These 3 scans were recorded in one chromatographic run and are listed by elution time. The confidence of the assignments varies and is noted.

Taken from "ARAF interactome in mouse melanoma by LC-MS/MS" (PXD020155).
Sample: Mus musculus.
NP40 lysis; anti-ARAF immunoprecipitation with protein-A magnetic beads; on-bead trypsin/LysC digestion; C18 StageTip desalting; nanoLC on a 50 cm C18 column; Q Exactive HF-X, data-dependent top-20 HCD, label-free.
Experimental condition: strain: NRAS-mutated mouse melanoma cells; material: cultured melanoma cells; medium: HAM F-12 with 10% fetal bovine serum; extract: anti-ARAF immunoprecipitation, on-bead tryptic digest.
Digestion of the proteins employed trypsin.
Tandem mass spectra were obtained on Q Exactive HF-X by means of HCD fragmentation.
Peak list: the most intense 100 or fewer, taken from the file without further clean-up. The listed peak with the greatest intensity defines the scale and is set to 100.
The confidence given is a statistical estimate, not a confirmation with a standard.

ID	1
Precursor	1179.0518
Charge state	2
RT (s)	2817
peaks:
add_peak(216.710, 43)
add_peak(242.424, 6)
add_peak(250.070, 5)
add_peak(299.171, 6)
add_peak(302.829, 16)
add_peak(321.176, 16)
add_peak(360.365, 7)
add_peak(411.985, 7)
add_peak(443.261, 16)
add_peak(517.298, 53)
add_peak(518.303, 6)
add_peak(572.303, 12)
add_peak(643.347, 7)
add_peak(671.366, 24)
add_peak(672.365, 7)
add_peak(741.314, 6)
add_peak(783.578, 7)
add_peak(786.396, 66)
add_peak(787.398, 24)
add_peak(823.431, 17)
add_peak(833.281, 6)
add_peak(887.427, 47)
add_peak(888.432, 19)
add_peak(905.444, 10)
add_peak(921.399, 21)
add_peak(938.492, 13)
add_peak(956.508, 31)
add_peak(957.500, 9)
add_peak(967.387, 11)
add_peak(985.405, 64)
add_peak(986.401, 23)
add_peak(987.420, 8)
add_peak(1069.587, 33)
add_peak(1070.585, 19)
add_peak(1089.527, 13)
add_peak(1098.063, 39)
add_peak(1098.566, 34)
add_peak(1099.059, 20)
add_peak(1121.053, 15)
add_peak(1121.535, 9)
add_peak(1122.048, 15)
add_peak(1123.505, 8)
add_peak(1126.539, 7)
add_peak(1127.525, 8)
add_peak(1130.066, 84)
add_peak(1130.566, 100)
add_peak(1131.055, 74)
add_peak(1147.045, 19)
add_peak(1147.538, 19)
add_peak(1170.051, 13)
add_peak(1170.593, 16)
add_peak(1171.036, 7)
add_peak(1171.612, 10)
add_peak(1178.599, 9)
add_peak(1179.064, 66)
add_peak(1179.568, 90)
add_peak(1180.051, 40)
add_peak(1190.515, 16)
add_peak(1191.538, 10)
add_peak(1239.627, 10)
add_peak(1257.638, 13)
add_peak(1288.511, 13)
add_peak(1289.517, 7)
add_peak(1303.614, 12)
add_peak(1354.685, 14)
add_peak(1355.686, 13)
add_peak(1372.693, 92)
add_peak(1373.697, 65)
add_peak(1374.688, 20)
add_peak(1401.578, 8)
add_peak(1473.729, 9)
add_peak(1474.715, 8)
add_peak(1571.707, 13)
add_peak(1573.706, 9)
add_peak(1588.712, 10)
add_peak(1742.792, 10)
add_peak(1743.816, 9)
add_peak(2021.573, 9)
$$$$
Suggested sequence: GKEKEVDGLLTSDPM(ox)GS(ph)PVSSK 0.70; or GKEKEVDGLLTSDP(ox)MGS(ph)PVSSK 0.15
Positional isomers that this scan does not fully resolve.
Explained peaks (best match): 1130.566 p-H3PO4++ 13C; 1372.693 b13; 1130.066 p-H3PO4++; 786.396 b7; 1373.697 b13 13C; 985.405 y9; 517.298 y5; 887.427 y9-H3PO4; 1069.587 b10; 956.508 b9; 787.398 b7 13C; 671.366 b6; 986.401 y9 13C; 1374.688 b13 13C2; 1147.045 p-CH4SO++; 1070.585 b10 13C; 1147.538 p-CH4SO++ 13C; 888.432 y9-H3PO4 13C; 321.176 y3; 443.261 b4; 1354.685 b13-H2O; 1571.707 y15; 1355.686 b13-H2O 13C; 1170.051 p-H2O++; 1288.511 y12; 938.492 b9-H2O; 572.303 b5; 1303.614 y13-H3PO4; 967.387 y9-H2O; 1473.729 y15-H3PO4; 1289.517 y12 13C; 672.365 b6 13C; 741.314 y7; 518.303 y5 13C

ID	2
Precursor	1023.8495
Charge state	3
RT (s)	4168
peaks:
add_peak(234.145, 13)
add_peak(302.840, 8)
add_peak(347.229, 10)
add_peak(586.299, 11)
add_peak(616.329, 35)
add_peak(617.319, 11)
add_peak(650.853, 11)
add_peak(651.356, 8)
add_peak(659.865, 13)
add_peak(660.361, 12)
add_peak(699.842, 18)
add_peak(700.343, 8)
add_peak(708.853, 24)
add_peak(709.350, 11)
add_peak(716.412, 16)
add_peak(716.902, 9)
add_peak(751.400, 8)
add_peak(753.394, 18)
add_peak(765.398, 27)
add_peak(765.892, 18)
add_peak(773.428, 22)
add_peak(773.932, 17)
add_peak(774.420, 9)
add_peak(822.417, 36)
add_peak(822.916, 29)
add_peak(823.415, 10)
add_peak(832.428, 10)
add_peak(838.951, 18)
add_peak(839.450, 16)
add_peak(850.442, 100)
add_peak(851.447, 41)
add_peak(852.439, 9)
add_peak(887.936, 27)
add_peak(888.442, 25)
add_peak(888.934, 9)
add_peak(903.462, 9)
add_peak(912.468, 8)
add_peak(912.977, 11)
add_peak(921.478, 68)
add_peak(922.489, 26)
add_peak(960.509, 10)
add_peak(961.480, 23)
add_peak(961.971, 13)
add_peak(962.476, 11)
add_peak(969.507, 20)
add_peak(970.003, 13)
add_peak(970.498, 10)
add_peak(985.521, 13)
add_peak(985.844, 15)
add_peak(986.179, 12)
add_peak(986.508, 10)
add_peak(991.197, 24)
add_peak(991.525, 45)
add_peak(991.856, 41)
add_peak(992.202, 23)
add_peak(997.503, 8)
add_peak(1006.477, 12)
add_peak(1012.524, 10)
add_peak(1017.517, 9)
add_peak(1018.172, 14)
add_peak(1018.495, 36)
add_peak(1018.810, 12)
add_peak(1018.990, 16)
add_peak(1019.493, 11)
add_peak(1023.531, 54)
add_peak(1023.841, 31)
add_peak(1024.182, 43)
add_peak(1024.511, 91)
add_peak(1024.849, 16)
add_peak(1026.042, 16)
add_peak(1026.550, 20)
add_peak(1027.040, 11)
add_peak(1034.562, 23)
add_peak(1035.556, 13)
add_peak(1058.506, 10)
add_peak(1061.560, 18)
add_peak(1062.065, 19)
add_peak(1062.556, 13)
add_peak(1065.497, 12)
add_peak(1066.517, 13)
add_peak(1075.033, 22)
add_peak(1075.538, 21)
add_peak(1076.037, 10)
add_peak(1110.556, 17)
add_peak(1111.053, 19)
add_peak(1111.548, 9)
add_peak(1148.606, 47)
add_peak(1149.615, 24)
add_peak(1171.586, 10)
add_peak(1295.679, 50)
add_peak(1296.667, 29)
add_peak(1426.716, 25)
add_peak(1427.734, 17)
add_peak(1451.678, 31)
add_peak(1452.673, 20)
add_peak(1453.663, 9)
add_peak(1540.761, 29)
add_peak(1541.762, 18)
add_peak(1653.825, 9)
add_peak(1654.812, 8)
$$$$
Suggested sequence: LKNRHS(ph)LEISSALNMFNIAPHGPDISK 0.90
Explained peaks: 850.442 y8; 921.478 y9; 1295.679 y12; 1148.606 y11; 991.525 p-H3PO4+++ 13C; 991.856 p-H3PO4+++ 13C2; 851.447 y8 13C; 1018.495 b17++; 822.417 b14++; 616.329 y6; 1540.761 y14; 822.916 b14++ 13C; 887.936 b15++; 765.398 b13++; 922.489 y9 13C; 888.442 b15++ 13C; 1426.716 y13; 1149.615 y11 13C; 991.197 p-H3PO4+++; 708.853 b12++; 1034.562 y10; 961.480 b16++; 773.428 b14-H3PO4++; 1075.033 b18++; 1075.538 b18++ 13C; 1026.550 b18-H3PO4++ 13C; 969.507 b17-H3PO4++; 1062.065 b19-H3PO4++ 13C; 1111.053 b19++ 13C; 1541.762 y14 13C; 1061.560 b19-H3PO4++; 753.394 y7; 838.951 b15-H3PO4++; 699.842 b12-H2O++; 773.932 b14-H3PO4++ 13C; 1110.556 b19++; 1026.042 b18-H3PO4++; 716.412 b13-H3PO4++; 1018.990 b17++ 13C; 839.450 b15-H3PO4++ 13C; 1018.172 p-NH3+++; 970.003 b17-H3PO4++ 13C; 1035.556 y10 13C; 659.865 b12-H3PO4++; 1066.517 b18-NH3++; 234.145 y2; 660.361 b12-H3PO4++ 13C; 709.350 b12++ 13C; 1019.493 b17++ 13C2; 586.299 b9++; 1076.037 b18++ 13C2; 970.498 b17-H3PO4++ 13C2; 1058.506 b8; 823.415 b14++ 13C2; 1171.586 b9; 347.229 y3; 832.428 y8-H2O; 1111.548 b19++ 13C2; 1653.825 y15; 903.462 y9-H2O; 997.503 y19-H2O++; 700.343 b12-H2O++ 13C

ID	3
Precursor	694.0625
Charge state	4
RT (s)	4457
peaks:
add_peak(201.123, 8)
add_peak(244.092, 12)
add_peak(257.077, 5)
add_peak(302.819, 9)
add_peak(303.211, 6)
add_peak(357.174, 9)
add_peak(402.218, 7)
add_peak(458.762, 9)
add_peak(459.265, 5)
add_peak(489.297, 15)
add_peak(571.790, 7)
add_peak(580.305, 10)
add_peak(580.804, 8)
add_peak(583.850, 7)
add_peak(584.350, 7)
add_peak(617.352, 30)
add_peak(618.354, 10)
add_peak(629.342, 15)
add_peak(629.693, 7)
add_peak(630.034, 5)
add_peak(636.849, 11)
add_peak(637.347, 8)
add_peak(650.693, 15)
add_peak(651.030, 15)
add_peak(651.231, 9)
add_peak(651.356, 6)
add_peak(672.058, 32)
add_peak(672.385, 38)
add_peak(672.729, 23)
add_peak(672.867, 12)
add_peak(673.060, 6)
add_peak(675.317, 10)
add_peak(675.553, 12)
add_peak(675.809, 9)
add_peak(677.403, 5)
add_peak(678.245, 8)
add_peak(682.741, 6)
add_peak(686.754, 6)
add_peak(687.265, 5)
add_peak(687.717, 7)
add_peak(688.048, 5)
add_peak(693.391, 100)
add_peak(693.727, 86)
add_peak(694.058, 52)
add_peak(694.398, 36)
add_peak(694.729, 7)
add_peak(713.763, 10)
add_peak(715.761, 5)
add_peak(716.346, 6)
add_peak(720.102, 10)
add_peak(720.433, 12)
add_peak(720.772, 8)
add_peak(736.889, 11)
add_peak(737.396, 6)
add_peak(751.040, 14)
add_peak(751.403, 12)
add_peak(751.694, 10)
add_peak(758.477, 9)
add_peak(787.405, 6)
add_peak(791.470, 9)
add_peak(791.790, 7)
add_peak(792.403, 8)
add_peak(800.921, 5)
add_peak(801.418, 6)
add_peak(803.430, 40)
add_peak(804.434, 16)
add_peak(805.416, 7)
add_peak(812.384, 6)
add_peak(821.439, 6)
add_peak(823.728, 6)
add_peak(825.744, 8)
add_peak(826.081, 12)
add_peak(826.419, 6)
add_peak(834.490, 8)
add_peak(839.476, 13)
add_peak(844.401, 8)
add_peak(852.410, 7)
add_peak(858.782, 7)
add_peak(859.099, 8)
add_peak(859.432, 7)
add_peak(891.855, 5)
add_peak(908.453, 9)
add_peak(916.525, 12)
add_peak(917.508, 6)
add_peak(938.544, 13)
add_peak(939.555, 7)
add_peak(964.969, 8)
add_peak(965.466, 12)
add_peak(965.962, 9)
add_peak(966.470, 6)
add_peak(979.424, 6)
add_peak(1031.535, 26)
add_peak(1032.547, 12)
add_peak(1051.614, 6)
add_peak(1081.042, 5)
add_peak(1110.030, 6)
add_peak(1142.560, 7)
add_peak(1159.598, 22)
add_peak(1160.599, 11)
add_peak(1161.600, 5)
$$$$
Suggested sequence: NC(gsh)FRMTDQEAIQDLWQWRK 0.85
Explained peaks: 694.058 p++++; 803.430 y5; 617.352 y4; 1031.535 y7; 1159.598 y8; 804.434 y5 13C; 489.297 y3; 751.040 y17+++; 965.466 y15-H2O++; 916.525 y6; 1032.547 y7 13C; 1160.599 y8 13C; 736.889 y11++; 636.849 y9++; 580.305 y8++; 618.354 y4 13C; 965.962 y15-H2O++ 13C; 651.231 b8++; 357.174 int IQD; 458.762 y6++; 580.804 y8++ 13C; 637.347 y9++ 13C; 792.403 y12-NH3++; 571.790 y8-NH3++; 1142.560 y8-NH3; 402.218 y5++; 801.418 y12++ 13C; 303.211 y2; 737.396 y11++ 13C; 966.470 y15-H2O++ 13C2; 715.761 b9++; 459.265 y6++ 13C; 1161.600 y8 13C2; 800.921 y12++